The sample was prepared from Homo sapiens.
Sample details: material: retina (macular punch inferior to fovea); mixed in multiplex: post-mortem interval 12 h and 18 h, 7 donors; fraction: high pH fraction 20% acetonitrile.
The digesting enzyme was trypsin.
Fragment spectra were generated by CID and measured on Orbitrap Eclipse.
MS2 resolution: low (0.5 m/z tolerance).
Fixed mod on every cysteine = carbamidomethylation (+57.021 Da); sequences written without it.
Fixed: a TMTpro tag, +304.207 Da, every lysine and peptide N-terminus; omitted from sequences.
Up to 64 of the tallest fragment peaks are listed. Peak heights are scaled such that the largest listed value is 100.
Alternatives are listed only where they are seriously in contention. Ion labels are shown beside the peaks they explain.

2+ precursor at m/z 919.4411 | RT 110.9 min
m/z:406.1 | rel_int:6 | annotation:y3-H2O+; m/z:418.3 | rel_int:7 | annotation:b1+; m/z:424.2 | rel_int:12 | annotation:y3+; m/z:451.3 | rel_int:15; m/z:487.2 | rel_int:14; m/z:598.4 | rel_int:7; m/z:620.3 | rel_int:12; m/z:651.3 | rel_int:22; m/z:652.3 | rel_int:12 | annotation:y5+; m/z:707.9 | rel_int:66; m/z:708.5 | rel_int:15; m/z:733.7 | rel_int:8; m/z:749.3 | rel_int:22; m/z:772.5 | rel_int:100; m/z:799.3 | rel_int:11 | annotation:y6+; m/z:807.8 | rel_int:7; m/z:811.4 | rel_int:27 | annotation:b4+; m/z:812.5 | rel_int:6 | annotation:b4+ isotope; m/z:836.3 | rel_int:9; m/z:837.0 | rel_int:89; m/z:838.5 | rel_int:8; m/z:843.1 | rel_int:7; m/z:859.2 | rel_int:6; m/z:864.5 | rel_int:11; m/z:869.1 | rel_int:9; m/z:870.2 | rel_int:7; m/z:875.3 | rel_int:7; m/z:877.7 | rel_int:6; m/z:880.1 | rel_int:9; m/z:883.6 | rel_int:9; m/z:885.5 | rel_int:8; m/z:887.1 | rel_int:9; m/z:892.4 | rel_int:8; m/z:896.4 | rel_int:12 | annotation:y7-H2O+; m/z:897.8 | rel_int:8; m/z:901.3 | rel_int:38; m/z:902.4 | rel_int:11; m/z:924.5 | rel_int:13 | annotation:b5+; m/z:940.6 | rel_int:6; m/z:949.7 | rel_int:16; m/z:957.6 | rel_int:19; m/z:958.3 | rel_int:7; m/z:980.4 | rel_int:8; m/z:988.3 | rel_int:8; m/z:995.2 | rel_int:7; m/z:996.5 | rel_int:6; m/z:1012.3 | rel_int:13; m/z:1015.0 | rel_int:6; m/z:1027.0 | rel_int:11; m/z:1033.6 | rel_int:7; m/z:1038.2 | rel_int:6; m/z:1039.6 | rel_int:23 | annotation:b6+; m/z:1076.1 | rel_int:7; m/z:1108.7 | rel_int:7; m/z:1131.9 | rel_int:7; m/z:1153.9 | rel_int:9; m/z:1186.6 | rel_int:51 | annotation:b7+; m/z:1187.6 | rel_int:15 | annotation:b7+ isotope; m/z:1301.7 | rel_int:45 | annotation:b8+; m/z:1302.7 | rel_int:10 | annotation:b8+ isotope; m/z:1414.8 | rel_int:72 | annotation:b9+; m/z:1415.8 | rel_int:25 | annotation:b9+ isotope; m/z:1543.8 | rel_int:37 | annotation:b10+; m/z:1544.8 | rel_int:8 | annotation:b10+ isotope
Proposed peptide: LYDDIDFDIEEF
Match confidence: 99%
Bond coverage: 8 of 11 | From protein: Cytosolic non-specific dipeptidase (CNDP2, Q96KP4) | Protein's organism: Homo sapiens | Specificity: one end was not made by the enzyme